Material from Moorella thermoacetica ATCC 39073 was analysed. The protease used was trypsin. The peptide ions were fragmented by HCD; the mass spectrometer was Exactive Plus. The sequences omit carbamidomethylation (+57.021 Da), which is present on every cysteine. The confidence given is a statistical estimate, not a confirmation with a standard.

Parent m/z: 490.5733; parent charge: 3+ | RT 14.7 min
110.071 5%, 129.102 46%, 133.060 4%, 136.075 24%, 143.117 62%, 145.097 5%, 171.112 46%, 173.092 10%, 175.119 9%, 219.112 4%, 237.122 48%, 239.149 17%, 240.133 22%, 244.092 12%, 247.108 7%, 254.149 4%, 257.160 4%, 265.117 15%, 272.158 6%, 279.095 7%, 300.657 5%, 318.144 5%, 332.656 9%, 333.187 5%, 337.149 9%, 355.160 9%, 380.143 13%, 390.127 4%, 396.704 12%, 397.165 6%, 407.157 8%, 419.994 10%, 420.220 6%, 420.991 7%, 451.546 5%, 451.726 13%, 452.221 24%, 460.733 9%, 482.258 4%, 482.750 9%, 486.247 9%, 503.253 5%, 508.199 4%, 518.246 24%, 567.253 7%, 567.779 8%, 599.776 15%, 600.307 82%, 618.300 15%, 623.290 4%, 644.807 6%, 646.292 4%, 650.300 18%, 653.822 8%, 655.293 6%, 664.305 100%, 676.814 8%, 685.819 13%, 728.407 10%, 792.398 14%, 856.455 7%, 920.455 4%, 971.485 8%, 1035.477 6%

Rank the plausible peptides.
VATYDQKPSM[Oxidation]SAR
Assignment confidence: almost certain

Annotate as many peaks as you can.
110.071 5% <none>, 129.102 46% <none>, 133.060 4% <none>, 136.075 24% <imm. Y>, 143.117 62% <a2>, 145.097 5% <AT-CO internal>, 171.112 46% <b2>, 173.092 10% <AT internal>, 175.119 9% <y1>, 219.112 4% <none>, 237.122 48% <TY-CO internal>, 239.149 17% <none>, 240.133 22% <none>, 244.092 12% <DQ internal>, 247.108 7% <TY-H2O internal>, 254.149 4% <b3-H2O>, 257.160 4% <QK internal>, 265.117 15% <TY internal>, 272.158 6% <b3>, 279.095 7% <YD internal>, 300.657 5% <y6-CH4SO(2+)>, 318.144 5% <none>, 332.656 9% <y6(2+)>, 333.187 5% <y3>, 337.149 9% <none>, 355.160 9% <none>, 380.143 13% <TYD internal>, 390.127 4% <none>, 396.704 12% <y7(2+)>, 397.165 6% <none>, 407.157 8% <YDQ internal>, 419.994 10% <none>, 420.220 6% <none>, 420.991 7% <none>, 451.546 5% <none>, 451.726 13% <y8-H2O(2+)>, 452.221 24% <y8-NH3(2+)>, 460.733 9% <y8(2+)>, 482.258 4% <none>, 482.750 9% <none>, 486.247 9% <y9-CH4SO(2+)>, 503.253 5% <y5-CH4SO>, 508.199 4% <TYDQ internal>, 518.246 24% <y9(2+)>, 567.253 7% <y5>, 567.779 8% <y10-CH4SO(2+)>, 599.776 15% <y10(2+)>, 600.307 82% <y6-CH4SO>, 618.300 15% <y11-CH4SO(2+)>, 623.290 4% <none>, 644.807 6% <none>, 646.292 4% <y6-H2O>, 650.300 18% <y11(2+)>, 653.822 8% <y12-CH4SO(2+)>, 655.293 6% <none>, 664.305 100% <y6>, 676.814 8% <y12-H2O(2+)>, 685.819 13% <y12(2+)>, 728.407 10% <y7-CH4SO>, 792.398 14% <y7>, 856.455 7% <y8-CH4SO>, 920.455 4% <y8>, 971.485 8% <y9-CH4SO>, 1035.477 6% <y9>